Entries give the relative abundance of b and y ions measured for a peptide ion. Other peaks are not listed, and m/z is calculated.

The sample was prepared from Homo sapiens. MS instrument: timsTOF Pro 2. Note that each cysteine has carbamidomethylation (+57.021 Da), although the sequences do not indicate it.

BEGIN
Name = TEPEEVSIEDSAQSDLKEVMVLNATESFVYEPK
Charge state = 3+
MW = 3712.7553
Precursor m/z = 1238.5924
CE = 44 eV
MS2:
[244.166, 31%](y_2+) [373.208, 62%](y_3+) [457.193, 82%](b_4+) [536.271, 37%](y_4+) [586.235, 54%](b_5+) [635.340, 65%](y_5+)
[685.304, 97%](b_6+) [1043.987, 37%](b_19++) [1099.531, 31%](y_9+) [1109.507, 100%](b_20++) [1129.490, 15%](b_10+) [1150.080, 46%](y_20++)
[1159.041, 34%](b_21++) [1216.522, 15%](b_11+) [1284.611, 50%](y_11+) [1293.144, 75%](y_23++) [1308.123, 15%](b_24++) [1358.647, 34%](b_25++)
[1397.695, 35%](y_12+) [1415.179, 50%](y_25++) [1423.168, 72%](b_26++) [1466.684, 15%](b_27++) [1496.763, 74%](y_13+) [1515.237, 15%](y_27++)
[1540.219, 56%](b_28++) [1564.771, 69%](y_28++) [1589.753, 32%](b_29++)
END

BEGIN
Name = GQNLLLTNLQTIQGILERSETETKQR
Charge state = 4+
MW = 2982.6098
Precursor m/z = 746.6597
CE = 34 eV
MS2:
[300.130, 100%](b_3+) [413.214, 28%](b_4+) [526.298, 30%](b_5+) [532.320, 37%](y_4+) [567.797, 30%](y_9++) [632.318, 9%](y_10++)
[639.382, 39%](b_6+) [688.860, 49%](y_11++) [740.430, 16%](b_7+) [745.402, 37%](y_12++) [773.913, 48%](y_13++) [837.942, 55%](y_14++)
[894.484, 40%](y_15++) [945.008, 61%](y_16++) [1009.037, 37%](y_17++) [1065.579, 8%](y_18++) [1122.601, 60%](y_19++) [1173.125, 54%](y_20++)
[1229.667, 53%](y_21++) [1286.209, 31%](y_22++)
END

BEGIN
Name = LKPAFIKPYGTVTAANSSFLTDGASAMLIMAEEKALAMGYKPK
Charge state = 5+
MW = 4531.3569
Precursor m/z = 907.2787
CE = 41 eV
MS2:
[535.324, 56%](y_4+) [557.345, 13%](b_5+) [618.344, 48%](y_11++) [658.392, 13%](b_12++) [670.429, 15%](b_6+) [708.916, 59%](b_13++)
[718.384, 34%](y_13++) [723.386, 14%](y_6+) [744.435, 58%](b_14++) [779.953, 77%](b_15++) [783.905, 30%](y_14++) [794.423, 53%](y_7+)
[880.491, 53%](b_17++) [896.989, 35%](y_16++) [907.507, 13%](y_8+) [924.007, 71%](b_18++) [962.509, 71%](y_17++) [997.541, 30%](b_19++)
[998.027, 100%](y_18++) [1041.543, 67%](y_19++) [1054.083, 28%](b_20++) [1105.573, 37%](y_21++) [1163.086, 70%](y_22++) [1213.610, 62%](y_23++)
[1270.152, 57%](y_24++) [1305.184, 19%](b_26++) [1364.724, 30%](y_12+) [1435.761, 34%](y_13+) [1566.802, 28%](y_14+)
END

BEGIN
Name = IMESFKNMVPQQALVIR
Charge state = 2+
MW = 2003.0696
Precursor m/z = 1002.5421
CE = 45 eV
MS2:
[245.132, 63%](b_2+) [374.174, 88%](b_3+) [461.206, 23%](b_4+) [608.275, 51%](b_5+) [736.370, 23%](b_6+) [850.413, 30%](b_7+)
[924.562, 23%](y_8+) [981.453, 98%](b_8+) [1023.631, 26%](y_9+) [1080.522, 93%](b_9+) [1154.671, 26%](y_10+) [1268.714, 100%](y_11+)
[1396.809, 51%](y_12+)
END

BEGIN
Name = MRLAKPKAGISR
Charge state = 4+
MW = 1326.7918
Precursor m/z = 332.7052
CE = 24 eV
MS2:
[262.151, 29%](y_2+) [316.198, 75%](y_6++) [401.233, 100%](b_3+) [432.257, 45%](y_4+) [472.270, 39%](b_4+) [503.294, 48%](y_5+)
[631.389, 48%](y_6+) [825.513, 47%](b_7+)
END

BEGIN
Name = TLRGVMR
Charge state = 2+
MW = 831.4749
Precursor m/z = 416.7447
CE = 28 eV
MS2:
[306.159, 34%](y_2+) [371.240, 27%](b_3+) [405.228, 25%](y_3+) [428.262, 32%](b_4+) [462.249, 100%](y_4+) [527.330, 58%](b_5+)
[618.350, 32%](y_5+) [658.370, 5%](b_6+)
END

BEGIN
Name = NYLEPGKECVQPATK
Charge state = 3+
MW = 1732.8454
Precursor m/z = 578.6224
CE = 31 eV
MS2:
[248.160, 35%](y_2+) [278.114, 7%](b_2+) [391.198, 40%](b_3+) [416.250, 68%](y_4+) [520.240, 7%](b_4+) [530.776, 6%](y_9++)
[544.309, 39%](y_5+) [559.287, 14%](y_10++) [607.814, 100%](y_11++) [643.377, 15%](y_6+) [672.335, 22%](y_12++) [728.877, 40%](y_13++)
[802.409, 29%](b_7+) [803.408, 35%](y_7+) [932.451, 28%](y_8+) [1117.567, 26%](y_10+) [1214.620, 27%](y_11+) [1343.662, 25%](y_12+)
END

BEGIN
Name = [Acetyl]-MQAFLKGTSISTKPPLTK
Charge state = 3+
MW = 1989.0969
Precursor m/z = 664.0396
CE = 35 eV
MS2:
[302.117, 70%](b_2+) [373.154, 18%](b_3+) [555.350, 100%](y_5+) [633.307, 14%](b_5+) [679.406, 79%](y_13++) [683.445, 53%](y_6+)
[845.001, 51%](y_16++) [871.525, 33%](y_8+) [909.030, 100%](y_17++) [1071.641, 27%](y_10+)
END

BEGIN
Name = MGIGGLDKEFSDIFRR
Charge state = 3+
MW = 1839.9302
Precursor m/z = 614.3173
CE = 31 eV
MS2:
[239.648, 74%](y_3++) [296.190, 100%](y_4++) [397.219, 71%](y_6++) [470.754, 54%](y_7++) [535.275, 11%](y_8++) [591.373, 22%](y_4+)
[599.322, 61%](y_9++) [644.307, 35%](b_7+) [656.836, 62%](y_10++) [713.378, 42%](y_11++) [741.889, 38%](y_12++) [770.399, 64%](y_13++)
[772.402, 68%](b_8+) [826.941, 25%](y_14++) [855.452, 49%](y_15++) [940.500, 35%](y_7+) [1069.542, 32%](y_8+)
END

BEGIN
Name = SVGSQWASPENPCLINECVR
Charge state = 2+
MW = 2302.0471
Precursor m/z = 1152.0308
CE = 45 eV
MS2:
[434.218, 17%](y_3+) [563.261, 40%](y_4+) [645.299, 38%](b_6+) [677.304, 43%](y_5+) [716.336, 41%](b_7+) [790.388, 33%](y_6+)
[803.368, 17%](b_8+) [900.421, 100%](b_9+) [903.472, 63%](y_7+) [1029.464, 17%](b_10+) [1143.506, 98%](b_11+) [1160.555, 16%](y_9+)
[1274.598, 38%](y_10+) [1500.693, 36%](y_12+) [1587.725, 38%](y_13+) [1626.758, 21%](b_15+) [1658.762, 16%](y_14+)
END